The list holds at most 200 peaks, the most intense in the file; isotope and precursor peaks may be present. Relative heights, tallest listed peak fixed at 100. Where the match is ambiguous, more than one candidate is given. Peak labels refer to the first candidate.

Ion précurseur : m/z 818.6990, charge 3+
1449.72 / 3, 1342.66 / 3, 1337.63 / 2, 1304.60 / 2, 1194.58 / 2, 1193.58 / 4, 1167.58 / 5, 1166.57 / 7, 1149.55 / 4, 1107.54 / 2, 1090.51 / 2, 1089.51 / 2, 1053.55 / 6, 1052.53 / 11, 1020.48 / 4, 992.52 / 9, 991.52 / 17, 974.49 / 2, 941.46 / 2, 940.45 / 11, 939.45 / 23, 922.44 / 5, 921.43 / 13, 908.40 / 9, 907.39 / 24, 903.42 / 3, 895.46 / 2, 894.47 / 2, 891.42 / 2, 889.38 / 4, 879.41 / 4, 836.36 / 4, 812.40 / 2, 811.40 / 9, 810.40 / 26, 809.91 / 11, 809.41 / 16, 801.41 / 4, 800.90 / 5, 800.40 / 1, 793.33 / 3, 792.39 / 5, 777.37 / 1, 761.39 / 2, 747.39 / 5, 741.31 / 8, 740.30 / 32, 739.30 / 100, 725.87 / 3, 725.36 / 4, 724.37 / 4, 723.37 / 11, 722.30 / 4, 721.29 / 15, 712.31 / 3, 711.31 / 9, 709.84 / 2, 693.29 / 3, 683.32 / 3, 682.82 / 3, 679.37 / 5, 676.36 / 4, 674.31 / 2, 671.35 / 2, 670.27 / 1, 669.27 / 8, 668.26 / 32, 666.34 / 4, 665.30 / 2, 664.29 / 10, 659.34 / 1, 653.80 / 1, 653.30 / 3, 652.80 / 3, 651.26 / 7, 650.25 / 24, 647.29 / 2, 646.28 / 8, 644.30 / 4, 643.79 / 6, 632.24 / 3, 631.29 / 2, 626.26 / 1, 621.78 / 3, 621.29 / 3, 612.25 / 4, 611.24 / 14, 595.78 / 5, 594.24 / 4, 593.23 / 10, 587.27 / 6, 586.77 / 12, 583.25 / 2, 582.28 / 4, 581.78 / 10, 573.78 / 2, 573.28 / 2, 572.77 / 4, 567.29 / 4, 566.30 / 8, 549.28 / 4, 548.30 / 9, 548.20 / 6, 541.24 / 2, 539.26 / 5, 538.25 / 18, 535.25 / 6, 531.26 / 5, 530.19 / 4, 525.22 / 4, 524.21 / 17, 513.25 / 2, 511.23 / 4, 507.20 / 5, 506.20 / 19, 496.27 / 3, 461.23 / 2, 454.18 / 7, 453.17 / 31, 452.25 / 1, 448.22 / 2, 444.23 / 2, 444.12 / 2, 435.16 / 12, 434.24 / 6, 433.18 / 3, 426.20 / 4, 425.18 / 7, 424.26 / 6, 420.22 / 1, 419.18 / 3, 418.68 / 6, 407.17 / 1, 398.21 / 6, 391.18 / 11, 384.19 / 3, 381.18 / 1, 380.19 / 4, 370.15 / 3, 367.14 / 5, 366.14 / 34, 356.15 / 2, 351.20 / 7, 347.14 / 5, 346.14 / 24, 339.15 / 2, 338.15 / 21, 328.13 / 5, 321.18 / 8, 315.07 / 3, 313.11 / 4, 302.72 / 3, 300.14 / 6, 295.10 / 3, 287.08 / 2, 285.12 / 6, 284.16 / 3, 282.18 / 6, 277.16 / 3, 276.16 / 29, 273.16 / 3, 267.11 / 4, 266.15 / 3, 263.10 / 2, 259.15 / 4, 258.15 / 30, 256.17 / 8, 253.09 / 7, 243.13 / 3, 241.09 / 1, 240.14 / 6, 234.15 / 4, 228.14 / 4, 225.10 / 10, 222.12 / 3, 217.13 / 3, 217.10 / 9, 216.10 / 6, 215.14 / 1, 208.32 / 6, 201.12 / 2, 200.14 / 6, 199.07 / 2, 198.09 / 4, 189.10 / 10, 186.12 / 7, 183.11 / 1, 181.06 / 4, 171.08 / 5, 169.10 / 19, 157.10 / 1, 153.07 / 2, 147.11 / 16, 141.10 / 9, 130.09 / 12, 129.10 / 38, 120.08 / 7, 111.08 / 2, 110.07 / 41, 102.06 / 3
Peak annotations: 129.10 = y_1-H2O; 147.11 = y_1; 258.15 = a_3; 276.16 = y_2; 321.18 = y_6-H3PO4++; 425.18 = y_3-H2O; 538.25 = b_12-H3PO4++; 586.77 = b_12++ or b_13-H3PO4++; 593.23 = y_10++ or y_11-H3PO4++; 650.25 = y_5-H2O; 668.26 = y_5; 683.32 = b_15-H3PO4++; 721.29 = y_6-H2O; 723.37 = b_8-NH3 or b_15-H2O++; 725.87 = y_13++; 739.30 = y_6; 792.39 = y_7-H2O; 810.40 = y_7; 811.40 = y_7 iso1; 991.52 = y_8; 992.52 = y_8 iso1
Shortlist: {"SPTPSAKAPS[Phospho]PAPPPT[Phospho]AAPKS[Phospho]EK": "fairly confident"}
Modifications: phosphorylation on S10, phosphorylation on T16 and phosphorylation on S21
Calculated mass: 2453.0682 Da
Error: +2.8 ppm
Share of listed intensity explained: 29%
Bond coverage: 7 of 22
Neutral mass: 2453.075 Da
Residues the ladder does not order: S1-S10, P11-P15, P19-S21

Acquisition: Organism: Neurospora crassa. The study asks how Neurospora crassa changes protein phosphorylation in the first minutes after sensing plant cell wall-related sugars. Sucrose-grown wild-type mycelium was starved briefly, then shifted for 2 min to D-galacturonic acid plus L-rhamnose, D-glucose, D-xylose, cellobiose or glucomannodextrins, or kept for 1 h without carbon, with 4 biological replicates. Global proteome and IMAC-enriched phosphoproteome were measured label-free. Conditions of this sample: strain: FGSC 2489; genotype: wild type; medium: Vogel's salts, pre-grown on 2% sucrose; treatment: no carbon; time: 1 hour; extract: IMAC phosphopeptide enrichment. The peptides were measured on Q Exactive. Fragments were measured at unit resolution, so match them within 0.5 m/z.